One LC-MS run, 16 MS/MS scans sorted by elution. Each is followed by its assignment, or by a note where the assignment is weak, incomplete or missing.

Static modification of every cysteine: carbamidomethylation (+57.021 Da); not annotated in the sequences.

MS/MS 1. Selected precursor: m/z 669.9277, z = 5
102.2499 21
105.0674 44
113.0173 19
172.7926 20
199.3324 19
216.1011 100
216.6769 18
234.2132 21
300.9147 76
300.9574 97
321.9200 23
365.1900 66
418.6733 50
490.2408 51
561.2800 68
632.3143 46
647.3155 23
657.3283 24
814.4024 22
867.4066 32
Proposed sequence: SQSNN(+0.98)GTTNARPQTTGTGTTRPQSNGPAASNNR via the M+1 peak, probability 35%; alternatively SQSN(+0.98)NGTTNARPQTTGTGTTRPQSNGPAASNNR via the M+1 peak, probability 5%; alternatively SQSNNGTTN(+0.98)ARPQTTGTGTTRPQSNGPAASNNR via the M+1 peak, probability 5%
Assignments for the leading candidate: b2 216.1011, y5 561.2800, y7^2 365.1900, y4 490.2408, y6 632.3143, y16^2 814.4024

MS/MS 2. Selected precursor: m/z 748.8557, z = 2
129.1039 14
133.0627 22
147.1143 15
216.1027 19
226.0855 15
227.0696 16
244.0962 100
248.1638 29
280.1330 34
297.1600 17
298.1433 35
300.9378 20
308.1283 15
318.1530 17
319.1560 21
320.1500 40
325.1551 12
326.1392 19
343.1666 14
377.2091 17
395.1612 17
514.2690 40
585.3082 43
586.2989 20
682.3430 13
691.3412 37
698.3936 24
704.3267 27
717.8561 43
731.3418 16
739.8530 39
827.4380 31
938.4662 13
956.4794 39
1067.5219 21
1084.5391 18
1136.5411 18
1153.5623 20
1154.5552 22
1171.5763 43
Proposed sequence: not identified

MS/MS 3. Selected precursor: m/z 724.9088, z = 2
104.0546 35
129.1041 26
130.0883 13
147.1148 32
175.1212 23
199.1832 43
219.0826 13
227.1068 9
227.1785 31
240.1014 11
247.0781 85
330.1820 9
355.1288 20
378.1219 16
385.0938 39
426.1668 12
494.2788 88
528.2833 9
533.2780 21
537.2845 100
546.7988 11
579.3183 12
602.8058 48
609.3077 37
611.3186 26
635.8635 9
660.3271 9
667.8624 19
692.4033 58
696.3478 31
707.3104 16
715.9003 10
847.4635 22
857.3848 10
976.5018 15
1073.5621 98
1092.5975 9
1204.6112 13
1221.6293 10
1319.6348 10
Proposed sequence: ILENGTKVEM(+15.99)AVK via the M+1 peak, probability 80%
Assignments: parent-CH4SO^2 692.4033, y11-NH3^2 602.8058, a2 199.1832, imm. M 104.0546, y1 147.1148, b2 227.1785, y1-H2O 129.1041, y11^2 611.3186, y12^2 667.8624, y1-NH3 130.0883, y11-NH3 1204.6112, y11-CH4SO^2 579.3183, y10^2 546.7988, y11 1221.6293, y12-CH4SO^2 635.8635

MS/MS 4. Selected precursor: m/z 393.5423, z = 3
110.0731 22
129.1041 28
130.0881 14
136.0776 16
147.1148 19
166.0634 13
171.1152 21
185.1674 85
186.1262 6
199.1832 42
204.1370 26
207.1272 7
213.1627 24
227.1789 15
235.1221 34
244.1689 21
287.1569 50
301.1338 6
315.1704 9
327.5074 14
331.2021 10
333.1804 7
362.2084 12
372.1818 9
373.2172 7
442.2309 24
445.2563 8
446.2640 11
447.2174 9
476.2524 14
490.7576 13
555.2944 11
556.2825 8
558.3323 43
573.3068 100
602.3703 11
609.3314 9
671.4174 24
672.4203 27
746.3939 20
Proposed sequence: (+27.99)-GIPHHYLEGK, probability 75%
Assignments: y1-H2O 129.1041, y2 204.1370, y7^2 442.2309, imm. H 110.0731, a2 171.1152, y6 746.3939, y1 147.1148, imm. Y 136.0776, y8^3 327.5074, y1-NH3 130.0881, y8^2 490.7576, y4 446.2640, y5 609.3314, internal PHH 372.1818, y3-H2O 315.1704, y3 333.1804, y2-H2O 186.1262

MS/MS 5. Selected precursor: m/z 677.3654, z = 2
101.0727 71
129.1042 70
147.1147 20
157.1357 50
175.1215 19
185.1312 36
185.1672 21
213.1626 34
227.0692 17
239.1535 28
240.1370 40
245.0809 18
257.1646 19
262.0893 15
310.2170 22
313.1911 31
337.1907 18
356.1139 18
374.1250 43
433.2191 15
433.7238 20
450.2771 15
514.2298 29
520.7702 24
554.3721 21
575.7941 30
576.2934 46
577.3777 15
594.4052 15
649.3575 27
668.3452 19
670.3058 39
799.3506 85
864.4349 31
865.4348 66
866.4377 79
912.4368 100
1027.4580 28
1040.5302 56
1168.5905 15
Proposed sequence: ALQKIESYMNR via the M+1 peak, probability 99%
Assignments: y7 912.4368, y6 799.3506, imm. Q 101.0727, y8 1040.5302, a2 157.1357, y9-H2O^2 M+1 576.2934, y5 670.3058, b2 185.1312, b3 313.1911, y9-H2O^2 575.7941, y8^2 520.7702, b5 554.3721, y1 175.1215, parent-NH3^2 668.3452, y9 1168.5905

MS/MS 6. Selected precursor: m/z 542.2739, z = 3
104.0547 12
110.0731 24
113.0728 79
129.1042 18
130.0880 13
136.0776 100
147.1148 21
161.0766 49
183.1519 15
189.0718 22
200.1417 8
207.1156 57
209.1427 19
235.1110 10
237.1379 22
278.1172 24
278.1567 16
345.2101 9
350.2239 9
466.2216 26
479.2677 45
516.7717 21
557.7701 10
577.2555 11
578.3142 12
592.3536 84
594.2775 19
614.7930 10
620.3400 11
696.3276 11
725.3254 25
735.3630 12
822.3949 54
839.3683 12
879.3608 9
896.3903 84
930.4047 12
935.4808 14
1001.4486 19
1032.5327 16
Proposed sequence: unknown

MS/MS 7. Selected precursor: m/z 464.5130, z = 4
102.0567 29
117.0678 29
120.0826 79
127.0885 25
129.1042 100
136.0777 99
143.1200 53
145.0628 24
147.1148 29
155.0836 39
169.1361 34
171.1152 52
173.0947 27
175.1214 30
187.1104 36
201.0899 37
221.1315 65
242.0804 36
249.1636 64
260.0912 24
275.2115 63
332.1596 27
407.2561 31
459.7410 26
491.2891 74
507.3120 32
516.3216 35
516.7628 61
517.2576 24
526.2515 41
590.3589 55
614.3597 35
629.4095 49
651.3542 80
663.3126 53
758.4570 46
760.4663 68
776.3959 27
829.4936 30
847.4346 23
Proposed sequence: TFKYTAEGPVGLVTDKK via the M+1 peak, probability 90%
Assignments: y1-H2O 129.1042, imm. Y 136.0777, imm. F 120.0826, y4 491.2891, y7 760.4663, a2 221.1315, y2 275.2115, y5 590.3589, y3-NH3^2 187.1104, y10^2 507.3120, imm. E 102.0567, y1 147.1148

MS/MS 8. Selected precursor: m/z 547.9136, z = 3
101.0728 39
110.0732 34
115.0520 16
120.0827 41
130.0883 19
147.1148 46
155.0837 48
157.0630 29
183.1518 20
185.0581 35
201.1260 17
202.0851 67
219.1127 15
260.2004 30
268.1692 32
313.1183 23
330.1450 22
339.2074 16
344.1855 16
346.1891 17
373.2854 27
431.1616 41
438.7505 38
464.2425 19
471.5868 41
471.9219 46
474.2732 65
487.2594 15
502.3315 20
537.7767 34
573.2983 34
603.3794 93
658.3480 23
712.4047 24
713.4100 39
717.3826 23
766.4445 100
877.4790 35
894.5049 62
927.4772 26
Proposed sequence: unidentified

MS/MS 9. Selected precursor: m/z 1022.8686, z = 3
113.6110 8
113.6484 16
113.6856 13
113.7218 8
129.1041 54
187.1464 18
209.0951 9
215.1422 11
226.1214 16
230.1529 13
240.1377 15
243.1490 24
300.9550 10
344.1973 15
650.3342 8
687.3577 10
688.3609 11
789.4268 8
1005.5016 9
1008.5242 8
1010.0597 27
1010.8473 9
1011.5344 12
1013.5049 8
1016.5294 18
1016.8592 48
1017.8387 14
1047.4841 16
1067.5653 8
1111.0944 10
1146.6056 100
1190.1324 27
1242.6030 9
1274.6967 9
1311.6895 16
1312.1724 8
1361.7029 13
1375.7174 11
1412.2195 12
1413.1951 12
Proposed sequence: NKTTNQGTSN(+0.98)GASLITTTKPNSVVAEQFR via the M+1 peak, probability 90%
Assignments: y10 1146.6056, parent-NH3^3 1016.8592, y19^2 1010.0597, y23^2 1190.1324, b2 243.1490, parent-H2O^3 1016.5294, internal IT-CO 187.1464, b10 1047.4841, b2-NH3 226.1214, b3 344.1973, internal KT 230.1529, y26^2 1361.7029, y27^2 1412.2195, b6 M+1 688.3609, internal IT 215.1422, y21^2 1111.0944, b6 687.3577, y11 1274.6967, y20^2 1067.5653, y5 650.3342, y14^2 789.4268

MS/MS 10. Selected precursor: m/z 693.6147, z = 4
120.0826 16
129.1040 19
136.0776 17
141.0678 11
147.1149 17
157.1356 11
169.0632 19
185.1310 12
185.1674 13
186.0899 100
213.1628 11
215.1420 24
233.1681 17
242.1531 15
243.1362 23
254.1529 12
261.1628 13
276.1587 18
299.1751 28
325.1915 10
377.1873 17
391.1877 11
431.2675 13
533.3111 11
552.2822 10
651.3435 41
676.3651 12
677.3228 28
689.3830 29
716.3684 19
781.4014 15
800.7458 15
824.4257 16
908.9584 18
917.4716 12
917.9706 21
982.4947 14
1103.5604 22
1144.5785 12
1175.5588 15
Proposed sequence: ANIAALNQIHYDGATIGNNEGVGNSKK via the M+2 peak, probability 85%
Assignments: b2 186.0899, b3 299.1751, internal TI 215.1420, y11 1103.5604, y1-H2O 129.1040, b2-NH3 169.0632, imm. Y 136.0776, y1 147.1149, y24^3 824.4257, internal QI 242.1531, y23^3 800.7458, internal IA 185.1310, y5 533.3111, internal IA-CO 157.1356, y11^2 552.2822

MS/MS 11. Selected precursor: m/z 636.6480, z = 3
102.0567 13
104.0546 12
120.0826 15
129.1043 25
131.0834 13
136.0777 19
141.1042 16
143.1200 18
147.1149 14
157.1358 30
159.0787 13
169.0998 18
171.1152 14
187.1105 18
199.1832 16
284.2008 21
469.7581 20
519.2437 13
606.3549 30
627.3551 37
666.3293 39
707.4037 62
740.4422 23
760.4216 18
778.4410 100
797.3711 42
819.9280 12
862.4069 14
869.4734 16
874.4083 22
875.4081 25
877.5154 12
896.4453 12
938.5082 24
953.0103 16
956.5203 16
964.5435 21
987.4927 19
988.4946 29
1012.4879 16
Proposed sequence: AIADMKD(-18.01)GEVVMFENTR, probability 15%; alternatively AIAD(-18.01)MKDGEVVMFENTR, probability 15%; alternatively AIADMKDGE(-18.01)VVMFENTR, probability 5%
Assignments for the leading candidate: y6 797.3711, y5 666.3293, a2 157.1358, b10 1012.4879, imm. F 120.0826, y15^2 862.4069, imm. E 102.0567, imm. M 104.0546, y7 896.4453

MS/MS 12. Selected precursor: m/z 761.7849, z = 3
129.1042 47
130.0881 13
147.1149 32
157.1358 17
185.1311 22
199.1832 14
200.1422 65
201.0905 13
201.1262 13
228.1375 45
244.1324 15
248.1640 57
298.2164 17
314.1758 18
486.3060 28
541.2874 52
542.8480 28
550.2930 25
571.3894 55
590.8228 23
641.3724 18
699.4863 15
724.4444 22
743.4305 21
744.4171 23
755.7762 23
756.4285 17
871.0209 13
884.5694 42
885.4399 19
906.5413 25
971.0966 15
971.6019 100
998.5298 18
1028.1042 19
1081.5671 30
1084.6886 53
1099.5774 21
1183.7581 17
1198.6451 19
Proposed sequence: NLDKAVDELTVISGQKPLITK via the M+1 peak, probability 99%
Assignments: y9 971.6019, a2 200.1422, y2 248.1640, y5 571.3894, y10 1084.6886, b10-H2O^2 541.2874, y1-H2O 129.1042, b2 228.1375, y8 884.5694, y1 147.1149, b10-H2O 1081.5671, y9^2 486.3060, y10^2 542.8480, y17^2 906.5413, b10^2 550.2930, parent-NH3^3 755.7762, b11-H2O^2 590.8228, b10 1099.5774, y19^2 1028.1042, b11 1198.6451, b8 885.4399, b9 998.5298, b6 641.3724, y11 1183.7581, internal DK 244.1324, y6 699.4863, internal TV 201.1262, y1-NH3 130.0881, y16^2 871.0209

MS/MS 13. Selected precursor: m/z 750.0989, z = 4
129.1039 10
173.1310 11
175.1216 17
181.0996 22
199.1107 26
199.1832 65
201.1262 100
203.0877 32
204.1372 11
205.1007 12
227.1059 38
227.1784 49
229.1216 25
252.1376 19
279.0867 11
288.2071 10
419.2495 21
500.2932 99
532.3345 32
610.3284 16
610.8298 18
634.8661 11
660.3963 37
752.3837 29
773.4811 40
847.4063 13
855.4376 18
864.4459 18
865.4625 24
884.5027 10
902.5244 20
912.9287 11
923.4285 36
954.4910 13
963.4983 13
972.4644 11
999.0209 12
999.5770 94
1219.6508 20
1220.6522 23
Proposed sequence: DLSENDRQDVMSDYVEHFENGLAQGK via the M+1 peak, probability 55%
Assignments: a2 201.1262, y24^3 923.4285, b2 229.1216, y15^2 847.4063, y9 963.4983, y16^2 912.9287, y2 204.1372, y1-H2O 129.1039

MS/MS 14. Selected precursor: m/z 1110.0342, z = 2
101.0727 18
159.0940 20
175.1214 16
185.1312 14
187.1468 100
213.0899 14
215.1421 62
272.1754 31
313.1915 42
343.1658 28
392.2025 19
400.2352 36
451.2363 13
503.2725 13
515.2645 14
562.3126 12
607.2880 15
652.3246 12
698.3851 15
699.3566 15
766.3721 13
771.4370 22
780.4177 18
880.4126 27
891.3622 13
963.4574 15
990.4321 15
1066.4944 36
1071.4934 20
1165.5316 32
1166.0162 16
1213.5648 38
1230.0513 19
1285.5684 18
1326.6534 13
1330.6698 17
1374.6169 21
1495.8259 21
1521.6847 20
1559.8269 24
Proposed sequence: AIQLSNAFTDQEW(+15.99)TFFER, probability 35%
Assignments: b3 313.1915, y10 1374.6169, imm. W 159.0940, y11 1521.6847, imm. Q 101.0727, y1 175.1214, y5 699.3566, b2 185.1312, y3 451.2363

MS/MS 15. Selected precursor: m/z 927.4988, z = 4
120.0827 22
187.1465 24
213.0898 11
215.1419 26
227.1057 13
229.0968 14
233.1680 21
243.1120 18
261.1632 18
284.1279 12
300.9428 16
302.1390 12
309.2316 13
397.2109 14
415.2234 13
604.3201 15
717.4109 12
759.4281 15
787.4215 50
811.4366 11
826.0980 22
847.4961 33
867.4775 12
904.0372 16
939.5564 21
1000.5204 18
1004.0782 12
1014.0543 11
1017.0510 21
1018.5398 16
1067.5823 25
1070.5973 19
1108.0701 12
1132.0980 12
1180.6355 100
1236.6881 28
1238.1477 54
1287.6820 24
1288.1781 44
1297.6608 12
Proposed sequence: LFNQTLAETLVDPETGEILAEKGTFLDRPMIDK via the M+2 peak, probability 90%
Assignments: y21^2 1180.6355, y22^2 1238.1477, y21^3 787.4215, y23^2 M+1 1288.1781, internal TL 215.1419, y19^2 1067.5823, internal TL-CO 187.1465, y23^2 1287.6820, imm. F 120.0827, y18^2 1017.0510, a2 233.1680, internal NQ 243.1120, b2 261.1632, b9-H2O 1000.5204, b9 1018.5398, b5 604.3201, y6 759.4281, internal PE 227.1057, internal TLAE 415.2234, b6 717.4109, internal AET 302.1390, y15^2 867.4775, y20^2 1132.0980, internal AET-H2O 284.1279, internal DP 213.0898

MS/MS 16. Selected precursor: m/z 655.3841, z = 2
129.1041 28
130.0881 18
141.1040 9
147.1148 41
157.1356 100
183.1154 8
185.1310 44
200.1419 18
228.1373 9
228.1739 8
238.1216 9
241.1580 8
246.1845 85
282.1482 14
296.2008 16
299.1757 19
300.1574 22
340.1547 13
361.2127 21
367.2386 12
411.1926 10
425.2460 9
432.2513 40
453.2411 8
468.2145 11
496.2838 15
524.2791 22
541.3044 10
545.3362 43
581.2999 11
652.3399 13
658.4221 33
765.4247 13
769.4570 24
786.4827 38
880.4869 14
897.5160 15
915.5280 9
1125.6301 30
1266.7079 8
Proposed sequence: ALN(-17.03)IEQIIADVK, probability 60%
Assignments: a2 157.1356, y2 246.1845, b2 185.1310, y5 545.3362, y1 147.1148, y4 432.2513, y7 786.4827, y6 658.4221, y10 1125.6301, y1-H2O 129.1041, y7-NH3 769.4570, internal IAD 300.1574, b5 524.2791, y3 361.2127, y1-NH3 130.0881, y8-H2O 897.5160, a5 496.2838, b3 282.1482, internal N(-17.03)IE 340.1547, b6 652.3399, b7 765.4247, internal N(-17.03)IEQ 468.2145, y8 915.5280, y2-H2O 228.1739, internal LN(-17.03)IE 453.2411

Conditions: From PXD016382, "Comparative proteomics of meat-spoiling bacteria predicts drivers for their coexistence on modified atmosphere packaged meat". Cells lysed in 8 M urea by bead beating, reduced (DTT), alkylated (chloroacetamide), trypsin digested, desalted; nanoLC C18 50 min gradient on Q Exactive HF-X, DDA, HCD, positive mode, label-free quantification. Cleaved with trypsin. Measured on Q Exactive HF-X (HCD).